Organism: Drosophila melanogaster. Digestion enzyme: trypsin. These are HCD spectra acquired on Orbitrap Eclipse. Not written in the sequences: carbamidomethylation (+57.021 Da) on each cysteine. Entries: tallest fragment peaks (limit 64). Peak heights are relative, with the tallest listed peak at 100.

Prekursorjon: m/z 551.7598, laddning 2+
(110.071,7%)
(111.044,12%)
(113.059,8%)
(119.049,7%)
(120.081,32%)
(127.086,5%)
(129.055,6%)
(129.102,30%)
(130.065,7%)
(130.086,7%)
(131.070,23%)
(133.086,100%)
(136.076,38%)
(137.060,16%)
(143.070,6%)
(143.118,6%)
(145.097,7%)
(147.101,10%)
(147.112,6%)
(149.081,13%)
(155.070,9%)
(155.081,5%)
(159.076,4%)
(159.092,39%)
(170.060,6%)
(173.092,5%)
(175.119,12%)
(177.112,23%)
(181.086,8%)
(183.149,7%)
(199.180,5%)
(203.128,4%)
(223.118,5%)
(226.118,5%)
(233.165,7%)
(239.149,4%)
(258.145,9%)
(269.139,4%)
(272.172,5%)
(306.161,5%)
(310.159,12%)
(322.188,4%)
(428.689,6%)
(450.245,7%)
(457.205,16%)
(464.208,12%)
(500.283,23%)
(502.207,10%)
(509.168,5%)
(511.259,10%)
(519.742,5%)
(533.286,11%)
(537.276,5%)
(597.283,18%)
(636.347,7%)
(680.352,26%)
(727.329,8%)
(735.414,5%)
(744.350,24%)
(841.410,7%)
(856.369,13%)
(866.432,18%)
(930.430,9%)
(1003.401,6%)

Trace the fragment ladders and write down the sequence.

Precursor neutral mass is 1101.505 Da (m/z 551.7598, charge state 2+).

y ladder, starting at 19.018 for water plus a proton, read from the C-terminus:
y1 175.119: +156.101 = R
y2 322.188: +147.069 = F
y3 450.245: +128.057 = Q
y4 597.283: +147.038 = M(+15.99)
y5 744.350: +147.067 = F
y6 930.430: +186.080 = W
Remaining mass between the last y ion and MH+: 172.08 = a gap, perhaps A + T

Combined: (172.08 Da)WFM[+15.9949]QFR. These steps give only the mass of each gap.

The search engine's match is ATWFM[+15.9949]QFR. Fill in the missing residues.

172.08 Da is AT, whose residues add up to 172.085.
The whole peptide comes to 1101.507 Da, against 1101.505 measured.

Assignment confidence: very high, 99%
Peak annotations: 159.092 immonium W; 120.081 immonium F; 680.352 y5-CH4SO; 744.350 y5; 866.432 y6-CH4SO; 597.283 y4; 457.205 y6-NH3^2; 175.119 y1; 533.286 y4-CH4SO; 930.430 y6; 727.329 y5-NH3; 145.097 a2; 450.245 y3; 155.081 b2-H2O; 173.092 b2; 322.188 y2